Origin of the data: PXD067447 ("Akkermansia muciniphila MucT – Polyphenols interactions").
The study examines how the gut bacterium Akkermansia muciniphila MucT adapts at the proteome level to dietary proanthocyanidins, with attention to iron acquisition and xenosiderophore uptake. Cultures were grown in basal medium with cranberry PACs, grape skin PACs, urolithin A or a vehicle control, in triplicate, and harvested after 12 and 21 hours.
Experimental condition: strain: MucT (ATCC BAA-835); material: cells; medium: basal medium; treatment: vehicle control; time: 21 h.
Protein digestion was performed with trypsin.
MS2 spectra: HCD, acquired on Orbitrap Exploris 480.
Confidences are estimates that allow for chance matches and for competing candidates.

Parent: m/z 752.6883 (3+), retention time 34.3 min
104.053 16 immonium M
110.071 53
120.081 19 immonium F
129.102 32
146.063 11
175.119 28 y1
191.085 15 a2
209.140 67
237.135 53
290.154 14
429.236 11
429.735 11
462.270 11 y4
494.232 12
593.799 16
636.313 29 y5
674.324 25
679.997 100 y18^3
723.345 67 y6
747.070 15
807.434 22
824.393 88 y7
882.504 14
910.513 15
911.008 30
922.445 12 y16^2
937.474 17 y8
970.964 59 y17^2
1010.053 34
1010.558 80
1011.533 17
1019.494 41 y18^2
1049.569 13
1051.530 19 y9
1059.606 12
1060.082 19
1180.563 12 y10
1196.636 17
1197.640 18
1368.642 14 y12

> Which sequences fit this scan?
MSPPAFEKGMENLTSC(+71.04)VTSR [0.90]